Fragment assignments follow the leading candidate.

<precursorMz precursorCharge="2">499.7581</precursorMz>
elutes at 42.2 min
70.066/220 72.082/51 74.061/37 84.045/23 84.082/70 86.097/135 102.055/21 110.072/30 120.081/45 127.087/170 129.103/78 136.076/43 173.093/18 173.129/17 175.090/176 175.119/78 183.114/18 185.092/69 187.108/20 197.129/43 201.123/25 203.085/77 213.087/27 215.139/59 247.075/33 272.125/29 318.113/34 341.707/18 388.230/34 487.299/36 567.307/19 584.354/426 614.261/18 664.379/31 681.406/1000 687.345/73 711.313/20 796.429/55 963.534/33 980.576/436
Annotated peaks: 175.119 (y1 +R) | 388.230 (y3 +VN) | 487.299 (y4 +V) | 584.354 (y5 +P) | 681.406 (y6 +P) | 796.429 (y7 +D) | 203.085 (b2 +AM) | 318.113 (b3 +D) | 664.379 (y6-NH3) | 175.090 (a2) | 185.092 (int DP-CO) | 197.129 (int PV) | 213.087 (int DP) | 247.075 (int MD) | 70.066 (Imm-P) | 72.082 (Imm-V)
Plausible peptides:
#1 AMDPPVVNR (prob. 99%)
Mods: none; Calculated monoisotopic mass: 997.5015 Da; Share of listed intensity explained: 62%; Cleavages seen: 6 of 8; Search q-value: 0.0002; Source protein: Trophinin (TRO, Q12816); Residues: 57-65; Species: Homo sapiens; Neutral mass: 997.502 Da

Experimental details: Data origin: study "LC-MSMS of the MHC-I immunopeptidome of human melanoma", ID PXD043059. Organism: Homo sapiens. Sample details: extract: MHC class I immunoprecipitated peptides. The peptides under study were measured in the absence of a protease digestion step. Instrument of acquisition: orbitrap.